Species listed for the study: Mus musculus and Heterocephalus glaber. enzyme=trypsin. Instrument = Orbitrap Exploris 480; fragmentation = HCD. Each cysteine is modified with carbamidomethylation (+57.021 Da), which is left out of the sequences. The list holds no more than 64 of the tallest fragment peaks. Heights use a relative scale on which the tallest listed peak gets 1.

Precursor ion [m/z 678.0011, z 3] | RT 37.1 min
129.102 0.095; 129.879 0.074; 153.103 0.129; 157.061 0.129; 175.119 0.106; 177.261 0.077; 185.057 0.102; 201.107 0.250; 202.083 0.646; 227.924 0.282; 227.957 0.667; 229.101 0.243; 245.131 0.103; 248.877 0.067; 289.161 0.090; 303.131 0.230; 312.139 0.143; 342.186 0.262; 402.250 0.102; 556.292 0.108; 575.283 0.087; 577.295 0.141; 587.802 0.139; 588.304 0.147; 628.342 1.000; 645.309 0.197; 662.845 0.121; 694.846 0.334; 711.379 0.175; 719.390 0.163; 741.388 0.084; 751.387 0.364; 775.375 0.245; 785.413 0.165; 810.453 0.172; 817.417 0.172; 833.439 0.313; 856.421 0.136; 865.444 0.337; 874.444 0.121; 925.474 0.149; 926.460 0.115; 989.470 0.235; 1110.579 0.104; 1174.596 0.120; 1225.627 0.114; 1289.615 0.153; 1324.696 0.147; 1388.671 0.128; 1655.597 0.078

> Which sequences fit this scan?
  SNTPMLVDGKDVM(+15.99)PEINR | 99%

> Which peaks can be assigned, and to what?
y1 = 175.119 | b2-NH3 = 185.057 | int. PM-CO = 201.107 | b2 = 202.083 | int. PM = 229.101 | int. ML = 245.131 | y2 = 289.161 | b3 = 303.131 | int. PML = 342.186 | y3 = 402.250 | y15 3+ = 577.295 | y10 2+ = 587.802 | y10 2+ isotope = 588.304 | y5 = 628.342 | y11 2+ = 645.309 | y12-CH4SO 2+ = 662.845 | y12 2+ = 694.846 | y6-CH4SO = 711.379 | y13-CH4SO 2+ = 719.390 | y13 2+ = 751.387 | y6 = 775.375 | y7-CH4SO = 810.453 | y15-CH4SO 2+ = 833.439 | y15 2+ = 865.444 | y7 = 874.444 | y8-CH4SO = 925.474 | y8 = 989.470 | y10 = 1174.596 | y11 = 1289.615 | y12 = 1388.671